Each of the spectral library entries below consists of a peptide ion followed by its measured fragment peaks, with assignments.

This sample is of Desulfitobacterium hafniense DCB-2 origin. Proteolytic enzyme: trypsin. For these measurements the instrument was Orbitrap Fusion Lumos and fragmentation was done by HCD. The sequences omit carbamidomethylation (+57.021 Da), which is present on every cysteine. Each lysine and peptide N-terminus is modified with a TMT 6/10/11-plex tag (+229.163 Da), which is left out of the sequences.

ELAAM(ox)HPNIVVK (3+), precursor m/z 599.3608
614.378=1000 "b4"
475.350=943 "y2"
697.416=907 "b5-CH4SO"
574.419=847 "y3"
212.105=670 "PN internal"
110.072=599 "Imm-H"
376.280=571 "y1"
761.415=477 "b5"
543.341=445 "b3"
898.602=438 "y6"
687.505=365 "y4"
325.191=347 "PNI internal"
578.363=290
801.549=272 "y5"
230.173=259 "cleaved tag"
834.477=227 "b6-CH4SO"
472.303=195 "b2"
806.481=185
523.291=169
359.217=169 "b1"
417.742=107
424.260=106 "PNIV internal"
898.476=104 "b6"
403.745=100
379.238=97
726.407=96
184.110=93 "PN-CO internal"
555.291=89 "b8^2+"
565.836=84
449.805=79 "y6^2+"
812.517=78
584.404=76
200.141=74
280.169=74
435.744=71
870.480=67 "a6"
578.029=65 "prec-CH4SO^3+"
580.335=64
167.083=63
509.294=61
Conf.: almost certain, 99%

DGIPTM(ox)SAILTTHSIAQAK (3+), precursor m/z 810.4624
515.307=1000 "b3"
178.255=709
646.415=627 "y4"
846.532=550 "y6"
447.318=397 "y2"
376.280=384 "y1"
954.517=373 "b8-CH4SO"
230.172=360 "cleaved tag"
575.377=339 "y3"
110.072=336 "Imm-H"
487.312=323 "a3"
1018.521=281 "b8"
713.409=281 "b5"
402.223=254 "b2"
983.592=251 "y7"
759.499=250 "y5"
178.248=210
468.758=202
421.721=190
1067.603=176 "b9-CH4SO"
1131.600=148 "b9"
415.168=141
1186.688=135 "y9 13C"
465.238=131
695.402=131 "b5-H2O"
500.757=130
1185.686=128 "y9"
1299.768=121 "y10 13C"
1085.640=119
671.369=118
433.239=112
239.116=108 "TH internal"
1298.772=102 "y10"
236.824=95
895.867=93
617.309=90
1075.311=86
262.087=84
769.336=83
428.251=81
Conf.: almost certain, 99%

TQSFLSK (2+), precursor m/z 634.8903
230.172=1000 "cleaved tag"
463.312=314 "y2"
546.314=270 "b3"
693.383=269 "b4"
1111.644=248
1114.652=240
1110.647=235
665.388=210 "a4"
331.221=209 "b1"
376.279=203 "y1"
459.281=190 "b2"
1113.653=189
806.468=181 "b5"
576.398=158 "y3"
570.846=156
810.499=155 "y5"
303.226=137 "a1"
723.467=124 "y4"
518.319=116 "a3"
569.844=116
188.161=115
938.559=101 "y6"
173.151=101
1039.607=89
186.155=87
893.501=86 "b6"
230.179=82
911.512=77
176.161=74
675.373=71 "b4-H2O"
983.556=68
287.194=66
982.555=66
431.286=64 "a2"
313.210=58
528.303=55 "b3-H2O"
778.474=50 "a5"
441.270=47 "b2-H2O"
178.255=46
496.284=43
Conf.: almost certain, 99%

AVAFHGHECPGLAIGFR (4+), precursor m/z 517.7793
563.336=1000 "y5"
379.213=836 "y3"
619.807=788 "b9^2+"
539.791=686 "b8^2+"
492.298=624 "y4"
461.272=552
696.844=496 "b11^2+"
475.269=475 "b7^2+"
574.302=444
110.073=421 "Imm-H"
812.470=410 "b6"
618.388=401 "b4"
471.318=376 "b3"
175.121=344 "y1"
755.447=284 "b5"
605.809=280
404.209=242
362.186=219 "y3-NH3"
733.442=218 "y7"
676.421=214 "y6"
157.135=212
177.104=211
120.082=204 "Imm-F"
400.280=178 "b2"
158.094=177 "y1-NH3"
525.793=164
413.541=163 "b9^3+"
830.496=160 "y8"
406.739=138 "b6^2+"
555.413=134
769.510=134
383.204=128
195.090=126 "HG internal"
546.306=120 "y5-NH3"
133.045=119 "Imm-C(cam)"
739.389=116
167.095=113 "HG-CO internal"
305.164=112 "y2-NH3"
301.211=107 "b1"
324.134=101 "GHE internal"
Conf.: almost certain, 99%

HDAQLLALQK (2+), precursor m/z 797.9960
230.172=1000 "cleaved tag"
482.261=568 "b2"
178.253=502
681.359=500 "b4"
794.444=491 "b5"
978.566=485 "b7"
907.529=476 "b6"
578.319=422
529.314=393
688.462=358 "y4"
376.280=325 "y1"
110.072=313 "Imm-H"
553.300=294 "b3"
504.340=269 "y2"
691.405=262
801.549=257 "y5"
367.233=254 "b1"
617.425=245 "y3"
1113.730=244 "y8"
653.363=198 "a4"
914.633=196 "y6"
805.451=191
1091.651=190 "b8"
1437.854=188
1228.757=172 "y9"
1439.860=167
766.448=164 "a5"
176.161=130
666.375=127
1436.856=120
1042.690=118 "y7"
892.481=116
301.210=114
339.238=113 "a1"
230.179=109
1365.816=107
464.276=106
896.463=105
1219.712=100 "b9"
874.471=93
Conf.: almost certain, 99%

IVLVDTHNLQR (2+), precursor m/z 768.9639
230.172=1000 "cleaved tag"
178.252=778
343.258=726 "b1"
1194.669=717 "y10"
1095.598=479 "y9"
1378.790=477
442.327=447 "b2"
315.263=400 "a1"
1382.800=352
555.413=326 "b3"
870.559=305 "b6"
1381.800=284
175.121=260 "y1"
110.072=244 "Imm-H"
883.445=188 "y7"
654.481=176 "b4"
561.334=170 "b8^2+"
1307.751=160
982.515=142 "y8"
650.341=119 "y5-NH3"
724.394=118
530.308=116 "y4"
504.315=115 "b7^2+"
513.284=99 "y4-NH3"
188.161=95
252.112=90 "HN internal"
230.179=89
680.337=88
561.828=83
1362.769=78
416.265=76 "y3"
1177.642=76 "y10-NH3"
527.417=72 "a3"
892.494=71
158.094=69 "y1-NH3"
852.547=69 "b6-H2O"
842.563=68 "a6"
490.317=68
1007.620=65 "b7"
1006.500=65
Conf.: almost certain, 99%